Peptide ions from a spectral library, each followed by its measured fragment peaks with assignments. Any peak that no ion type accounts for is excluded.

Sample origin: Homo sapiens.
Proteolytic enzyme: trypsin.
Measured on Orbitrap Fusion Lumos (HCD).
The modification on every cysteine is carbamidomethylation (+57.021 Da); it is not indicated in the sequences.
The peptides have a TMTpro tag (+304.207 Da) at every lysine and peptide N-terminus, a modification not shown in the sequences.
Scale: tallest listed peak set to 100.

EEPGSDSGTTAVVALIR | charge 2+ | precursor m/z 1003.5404
175.119 [15] y1
305.215 [8] intact tag
401.288 [4] y3
406.263 [5] a1
434.257 [35] b1
535.306 [11] a2
563.300 [59] b2
571.393 [4] y5
804.405 [6] b5
842.544 [4] y8
919.433 [18] b6
994.535 [23] prec-H2O++
1000.622 [6] y10
1087.646 [52] y11
1202.673 [8] y12
1289.713 [6] y13
1336.617 [7] b11
1346.729 [6] y14
1435.684 [8] b12
1443.780 [100] y15
1554.822 [7] y16-H2O
1572.821 [29] y16
ID confidence: 99%

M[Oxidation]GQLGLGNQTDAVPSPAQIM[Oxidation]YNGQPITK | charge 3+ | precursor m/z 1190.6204
297.155 [14] internal PAQ
353.182 [5] internal PSPA
410.239 [6] internal PAQI
451.320 [18] y1
452.251 [5] b1
481.239 [7] internal PSPAQ
552.367 [24] y2
594.323 [12] internal PSPAQI
637.331 [14] b3
750.414 [18] b4
762.504 [100] y4
807.440 [12] b5
856.521 [9] b6-CH4SO
873.540 [6] y5-NH3
890.980 [11] y13++
920.520 [23] b6
947.585 [16] y6
977.541 [9] b7
983.023 [11] y15++
1027.578 [5] b8-CH4SO
1044.599 [7] y7-NH3
1061.617 [71] y7
1091.581 [10] b8
1219.645 [8] b9
1224.692 [11] y8
1256.693 [5] b10-CH4SO
1371.720 [16] y9
1435.719 [11] b11
1442.761 [14] b12-CH4SO
1484.821 [6] y10
1506.752 [16] b12
1541.822 [23] b13-CH4SO
1577.835 [6] a13
1605.820 [36] b13
1965.043 [6] y15
ID confidence: 99%

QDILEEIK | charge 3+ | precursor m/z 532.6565
215.139 [7] internal LE-CO
231.097 [2] internal EE-CO
241.082 [5] internal EE-H2O
243.134 [11] internal LE
259.092 [6] internal EE
305.214 [6] intact tag
372.176 [2] internal LEE
433.273 [10] b1
451.320 [100] y1
548.300 [65] b2
564.404 [29] y2
633.390 [7] a3
661.384 [70] b3
675.438 [4] y3-H2O
693.447 [18] y3
746.472 [2] a4
774.468 [25] b4
804.480 [4] y4-H2O
822.489 [12] y4
903.510 [17] b5
935.573 [2] y5
1004.557 [2] a6
1032.553 [15] b6
ID confidence: 99%

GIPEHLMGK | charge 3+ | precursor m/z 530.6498
110.071 [63] immonium H
223.155 [5] internal HL-CO
227.102 [3] internal PE
251.150 [6] internal HL
267.109 [3] internal EH
305.214 [3] intact tag
346.151 [3] internal PEH-H2O
362.236 [8] b1
364.162 [7] internal PEH
410.736 [3] b5-H2O++
419.741 [78] b5++
445.267 [6] y5++
447.325 [7] a2
451.321 [10] y1
475.320 [51] b2
476.283 [10] b6++
477.246 [2] internal IPEH
508.342 [44] y2
558.314 [5] y7++
572.373 [2] b3
639.382 [69] y3
673.421 [10] a4
701.416 [100] b4
752.466 [27] y4
810.480 [2] a5
838.475 [8] b5
889.526 [3] y5
951.559 [2] b6
1115.621 [3] y7
ID confidence: 99%